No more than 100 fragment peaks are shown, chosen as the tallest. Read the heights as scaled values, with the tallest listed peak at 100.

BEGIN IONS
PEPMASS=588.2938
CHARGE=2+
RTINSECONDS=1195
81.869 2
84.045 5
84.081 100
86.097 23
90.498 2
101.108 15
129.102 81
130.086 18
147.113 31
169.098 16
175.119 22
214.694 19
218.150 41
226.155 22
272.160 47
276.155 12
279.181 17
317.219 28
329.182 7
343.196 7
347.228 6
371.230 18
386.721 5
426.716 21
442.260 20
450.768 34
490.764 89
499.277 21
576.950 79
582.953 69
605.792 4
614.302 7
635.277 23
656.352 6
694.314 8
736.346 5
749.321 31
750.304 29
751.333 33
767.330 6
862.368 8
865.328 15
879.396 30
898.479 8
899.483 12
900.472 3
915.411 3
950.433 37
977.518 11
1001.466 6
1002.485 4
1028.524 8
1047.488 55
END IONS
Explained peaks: y1 +R at 175.119 | y6 at 694.314 | y7 +G at 751.333 | y8 +Q at 879.396 | y9 +A at 950.433 | y10 +P at 1047.488 | b2 +KP at 226.155 | b10 at 1001.466 | y8-NH3 at 862.368 | b3-H2O at 279.181 | a1 at 101.108 | Imm-E-H2O at 84.045 | Imm-K-NH3 at 84.081
Proposed sequence: KPAQGGEFGER
Confidence: 0.99
Mods: none | Share of listed intensity explained: 29% | Cleavages seen: 6 of 10 | Protein match: High mobility group AT-hook 2 (Hmga2, Q6NSP9) | Residues: 91-101 | Stretches of unproven order: G6-E10

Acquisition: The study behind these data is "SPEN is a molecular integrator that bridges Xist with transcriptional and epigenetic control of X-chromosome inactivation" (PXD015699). organism=Mus musculus. Sample details: material: nuclear extract; extract: GFP-trap immunoprecipitate. The proteins were cleaved with trypsin. MS2 spectra: HCD, acquired on Q Exactive HF-X.